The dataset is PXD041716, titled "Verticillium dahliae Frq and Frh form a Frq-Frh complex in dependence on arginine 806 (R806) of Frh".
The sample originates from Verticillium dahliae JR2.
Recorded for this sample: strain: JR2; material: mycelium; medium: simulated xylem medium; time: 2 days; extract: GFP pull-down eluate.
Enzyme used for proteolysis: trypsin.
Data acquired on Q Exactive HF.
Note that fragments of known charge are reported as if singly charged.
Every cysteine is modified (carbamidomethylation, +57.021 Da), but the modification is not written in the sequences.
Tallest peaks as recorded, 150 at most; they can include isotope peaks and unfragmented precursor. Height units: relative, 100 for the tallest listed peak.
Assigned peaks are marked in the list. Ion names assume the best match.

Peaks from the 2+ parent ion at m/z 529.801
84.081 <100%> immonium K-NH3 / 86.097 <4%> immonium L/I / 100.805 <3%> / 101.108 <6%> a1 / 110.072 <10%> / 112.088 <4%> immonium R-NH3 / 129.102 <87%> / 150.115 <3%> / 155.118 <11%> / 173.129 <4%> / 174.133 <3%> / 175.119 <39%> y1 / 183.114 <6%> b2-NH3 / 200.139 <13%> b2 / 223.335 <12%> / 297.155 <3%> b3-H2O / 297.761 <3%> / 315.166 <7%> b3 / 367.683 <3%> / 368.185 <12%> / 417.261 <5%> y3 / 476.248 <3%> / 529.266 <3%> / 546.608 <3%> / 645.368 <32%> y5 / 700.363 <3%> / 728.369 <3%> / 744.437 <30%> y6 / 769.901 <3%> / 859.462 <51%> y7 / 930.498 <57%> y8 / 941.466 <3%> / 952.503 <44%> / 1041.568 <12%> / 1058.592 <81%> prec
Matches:
  KADVDLNKR (prob. 99%)
Modified residues: none
Elemental formula: C44H79N15O15
Theoretical neutral mass: 1057.5880 Da
Matched intensity: 65%
Bond coverage: 6 of 8
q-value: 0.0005
Source protein: 40S ribosomal protein S18 (BJF96_g1810, A0A2J8EQ20)
Position in protein: 49-57
Precursor neutral mass: 1057.587 Da
Order not fixed by the main ion series: D5-L6, N7-K8